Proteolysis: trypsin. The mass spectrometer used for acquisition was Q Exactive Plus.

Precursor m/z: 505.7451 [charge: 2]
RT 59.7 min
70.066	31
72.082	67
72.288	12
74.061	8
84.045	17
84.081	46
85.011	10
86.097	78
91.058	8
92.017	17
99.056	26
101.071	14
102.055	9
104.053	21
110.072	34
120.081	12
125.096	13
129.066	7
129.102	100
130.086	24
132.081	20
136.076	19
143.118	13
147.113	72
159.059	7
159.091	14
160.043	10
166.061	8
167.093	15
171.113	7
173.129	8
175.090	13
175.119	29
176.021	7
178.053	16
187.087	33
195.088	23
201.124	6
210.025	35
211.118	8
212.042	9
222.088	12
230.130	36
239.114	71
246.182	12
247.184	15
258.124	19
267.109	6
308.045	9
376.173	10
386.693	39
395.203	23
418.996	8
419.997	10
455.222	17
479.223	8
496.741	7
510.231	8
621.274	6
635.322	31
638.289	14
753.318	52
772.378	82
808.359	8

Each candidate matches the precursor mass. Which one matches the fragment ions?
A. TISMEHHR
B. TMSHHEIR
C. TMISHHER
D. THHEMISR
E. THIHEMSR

Candidate D, THHEMISR. The number of matched b and y ions is 2 for A, 2 for B, 2 for C, 7 for D and 5 for E.

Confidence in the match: 98%
Peak annotations:
ion	m/z
y6	772.378
immonium L/I	86.097
b2	239.114
y6(2+)	386.693
immonium H	110.072
y5	635.322
y1	175.119
immonium M	104.053
immonium E-H2O	84.045
y7(2+)	455.222
b3	376.173
immonium E	102.055
a1	74.061
a2	211.118
prec-H2O(2+)	496.741